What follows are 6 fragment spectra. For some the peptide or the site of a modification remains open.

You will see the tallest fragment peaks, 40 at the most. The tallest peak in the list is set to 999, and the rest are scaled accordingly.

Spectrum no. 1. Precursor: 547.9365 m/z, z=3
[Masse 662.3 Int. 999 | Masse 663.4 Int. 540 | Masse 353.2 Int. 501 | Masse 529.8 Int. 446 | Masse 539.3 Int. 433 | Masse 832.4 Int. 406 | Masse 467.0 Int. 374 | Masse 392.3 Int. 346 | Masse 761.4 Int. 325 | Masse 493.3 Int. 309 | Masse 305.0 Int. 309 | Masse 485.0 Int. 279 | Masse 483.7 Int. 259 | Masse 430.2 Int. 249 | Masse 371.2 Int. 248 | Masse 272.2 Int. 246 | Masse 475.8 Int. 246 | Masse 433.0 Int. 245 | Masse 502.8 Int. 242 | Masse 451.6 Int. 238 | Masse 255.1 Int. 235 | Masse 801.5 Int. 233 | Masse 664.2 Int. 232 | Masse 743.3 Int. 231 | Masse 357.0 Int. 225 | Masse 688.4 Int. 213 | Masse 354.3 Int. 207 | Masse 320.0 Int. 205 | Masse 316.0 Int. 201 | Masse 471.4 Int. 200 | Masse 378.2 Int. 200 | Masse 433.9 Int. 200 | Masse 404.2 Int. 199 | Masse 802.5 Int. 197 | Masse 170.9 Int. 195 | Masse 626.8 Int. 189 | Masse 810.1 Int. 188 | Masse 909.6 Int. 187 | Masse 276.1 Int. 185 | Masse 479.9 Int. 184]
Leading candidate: DM[Oxidation]ETIGFAVYQVPR (very high)
Assignments:
ion	m/z
y2 +PR	272.2
y3 +V	371.2
y5 +YQ	662.3
y6 +V	761.4
y7 +A	832.4
b3 +DM[Oxidation]E	392.3
b4 +T	493.3
y2-NH3	255.1
y3-H2O	353.2

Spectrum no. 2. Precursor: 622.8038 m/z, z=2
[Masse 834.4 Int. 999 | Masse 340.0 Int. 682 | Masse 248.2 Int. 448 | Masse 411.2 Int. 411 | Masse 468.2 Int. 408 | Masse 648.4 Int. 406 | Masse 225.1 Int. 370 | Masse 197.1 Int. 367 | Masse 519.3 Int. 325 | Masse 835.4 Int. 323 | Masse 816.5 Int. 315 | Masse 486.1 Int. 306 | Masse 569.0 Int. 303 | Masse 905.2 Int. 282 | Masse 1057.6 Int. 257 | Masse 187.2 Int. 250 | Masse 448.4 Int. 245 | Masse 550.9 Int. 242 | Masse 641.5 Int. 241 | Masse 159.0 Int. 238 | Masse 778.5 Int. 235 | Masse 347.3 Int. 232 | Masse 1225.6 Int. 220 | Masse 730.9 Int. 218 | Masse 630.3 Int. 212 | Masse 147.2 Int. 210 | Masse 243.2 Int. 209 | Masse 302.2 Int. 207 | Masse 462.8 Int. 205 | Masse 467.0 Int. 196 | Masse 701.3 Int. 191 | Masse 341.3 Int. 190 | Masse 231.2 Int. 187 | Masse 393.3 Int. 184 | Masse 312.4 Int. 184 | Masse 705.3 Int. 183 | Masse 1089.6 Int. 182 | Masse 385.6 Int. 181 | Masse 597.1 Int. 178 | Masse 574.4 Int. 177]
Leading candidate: [Ammonia-loss]-QLDAGEEATVTK (very high)
Assignments:
ion	m/z
y1 +K	147.2
y2 +T	248.2
y3 +V	347.3
y4 +T	448.4
y5 +A	519.3
y6 +E	648.4
y8 +GE	834.4
b2 +[Ammonia-loss]-QL	225.1
b3 +D	340.0
b4 +A	411.2
b5 +G	468.2
y2-NH3	231.2
y6-H2O	630.3
a2	197.1
y8 isotope	835.4

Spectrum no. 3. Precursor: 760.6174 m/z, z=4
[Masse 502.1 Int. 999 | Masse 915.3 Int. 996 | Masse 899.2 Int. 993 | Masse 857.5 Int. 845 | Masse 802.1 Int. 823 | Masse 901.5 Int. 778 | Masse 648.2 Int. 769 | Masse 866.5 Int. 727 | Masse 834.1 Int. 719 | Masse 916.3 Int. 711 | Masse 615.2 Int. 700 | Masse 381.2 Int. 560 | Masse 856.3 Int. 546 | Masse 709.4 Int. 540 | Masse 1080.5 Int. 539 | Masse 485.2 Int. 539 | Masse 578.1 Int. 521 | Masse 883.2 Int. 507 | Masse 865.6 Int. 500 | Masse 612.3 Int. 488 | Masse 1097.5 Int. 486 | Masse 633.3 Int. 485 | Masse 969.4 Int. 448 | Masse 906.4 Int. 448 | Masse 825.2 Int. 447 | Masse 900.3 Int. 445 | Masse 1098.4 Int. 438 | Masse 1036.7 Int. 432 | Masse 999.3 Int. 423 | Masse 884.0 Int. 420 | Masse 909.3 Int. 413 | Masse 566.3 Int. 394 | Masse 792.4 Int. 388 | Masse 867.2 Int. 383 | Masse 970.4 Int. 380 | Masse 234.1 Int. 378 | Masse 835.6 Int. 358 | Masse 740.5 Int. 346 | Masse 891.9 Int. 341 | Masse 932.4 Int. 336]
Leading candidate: not identified

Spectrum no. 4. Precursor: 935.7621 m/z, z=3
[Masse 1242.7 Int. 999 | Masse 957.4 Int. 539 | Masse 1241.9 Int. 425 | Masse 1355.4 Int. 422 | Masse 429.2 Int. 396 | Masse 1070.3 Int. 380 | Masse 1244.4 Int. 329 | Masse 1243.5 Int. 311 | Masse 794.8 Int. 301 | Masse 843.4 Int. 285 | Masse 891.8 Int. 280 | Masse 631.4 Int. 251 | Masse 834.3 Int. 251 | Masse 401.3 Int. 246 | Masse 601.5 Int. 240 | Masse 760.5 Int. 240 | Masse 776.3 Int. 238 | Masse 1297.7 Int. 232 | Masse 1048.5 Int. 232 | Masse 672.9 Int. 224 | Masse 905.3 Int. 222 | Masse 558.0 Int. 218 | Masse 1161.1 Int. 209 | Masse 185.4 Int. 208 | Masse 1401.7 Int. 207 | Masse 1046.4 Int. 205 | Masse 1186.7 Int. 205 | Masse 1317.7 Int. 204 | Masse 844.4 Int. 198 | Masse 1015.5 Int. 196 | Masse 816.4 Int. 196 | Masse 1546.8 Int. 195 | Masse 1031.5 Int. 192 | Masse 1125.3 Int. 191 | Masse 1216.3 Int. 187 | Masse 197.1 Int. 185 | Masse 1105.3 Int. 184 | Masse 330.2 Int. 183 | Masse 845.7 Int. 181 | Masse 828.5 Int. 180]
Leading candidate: not identified

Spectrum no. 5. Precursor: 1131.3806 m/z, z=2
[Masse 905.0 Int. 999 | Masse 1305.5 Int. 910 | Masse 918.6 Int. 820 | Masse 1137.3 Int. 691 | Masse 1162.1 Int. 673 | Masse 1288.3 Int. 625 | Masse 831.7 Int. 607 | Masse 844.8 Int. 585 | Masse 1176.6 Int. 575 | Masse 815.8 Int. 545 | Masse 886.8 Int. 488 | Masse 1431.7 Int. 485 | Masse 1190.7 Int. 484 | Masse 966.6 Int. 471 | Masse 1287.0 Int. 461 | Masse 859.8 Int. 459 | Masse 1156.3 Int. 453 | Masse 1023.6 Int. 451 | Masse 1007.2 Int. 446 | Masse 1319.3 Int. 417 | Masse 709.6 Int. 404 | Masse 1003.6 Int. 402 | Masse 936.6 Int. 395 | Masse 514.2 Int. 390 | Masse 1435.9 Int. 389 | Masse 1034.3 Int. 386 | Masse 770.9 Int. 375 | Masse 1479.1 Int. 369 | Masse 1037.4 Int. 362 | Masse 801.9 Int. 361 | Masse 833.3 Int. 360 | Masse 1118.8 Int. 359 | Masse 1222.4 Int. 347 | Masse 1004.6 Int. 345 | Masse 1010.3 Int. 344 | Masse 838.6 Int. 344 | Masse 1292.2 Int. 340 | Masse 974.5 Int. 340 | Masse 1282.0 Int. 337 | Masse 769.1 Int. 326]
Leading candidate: not identified

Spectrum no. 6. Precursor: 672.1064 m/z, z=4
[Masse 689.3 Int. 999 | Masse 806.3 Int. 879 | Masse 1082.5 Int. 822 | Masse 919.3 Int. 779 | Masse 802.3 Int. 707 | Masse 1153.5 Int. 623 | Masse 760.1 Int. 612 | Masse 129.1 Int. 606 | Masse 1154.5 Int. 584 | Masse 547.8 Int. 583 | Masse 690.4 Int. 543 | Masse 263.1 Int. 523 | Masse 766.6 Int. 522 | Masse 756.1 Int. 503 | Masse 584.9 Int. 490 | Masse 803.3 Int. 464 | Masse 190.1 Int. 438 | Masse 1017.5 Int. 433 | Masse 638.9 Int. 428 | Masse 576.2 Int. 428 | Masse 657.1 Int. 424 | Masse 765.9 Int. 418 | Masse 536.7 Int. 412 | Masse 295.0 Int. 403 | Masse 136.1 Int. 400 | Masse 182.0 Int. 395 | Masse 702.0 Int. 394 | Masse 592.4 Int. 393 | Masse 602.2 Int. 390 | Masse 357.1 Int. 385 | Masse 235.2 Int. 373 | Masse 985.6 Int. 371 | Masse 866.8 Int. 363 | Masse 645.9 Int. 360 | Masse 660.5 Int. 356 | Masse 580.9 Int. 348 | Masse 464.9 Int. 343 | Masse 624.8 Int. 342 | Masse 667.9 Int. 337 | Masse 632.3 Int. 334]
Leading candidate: no confident match

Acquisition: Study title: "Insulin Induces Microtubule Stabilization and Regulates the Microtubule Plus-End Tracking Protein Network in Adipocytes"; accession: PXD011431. The study covers Rattus norvegicus and Mus musculus. The study asks how insulin regulates microtubules and the plus-end tracking protein network, centred on CLASP2 and G2L1, in 3T3-L1 adipocytes. Targeted phosphoproteomics of immunoprecipitated proteins in insulin-treated versus untreated cells, and G2L1 interactome studies, were done by gel-based LC-MS. Expect fragment mass errors of up to 0.5 m/z.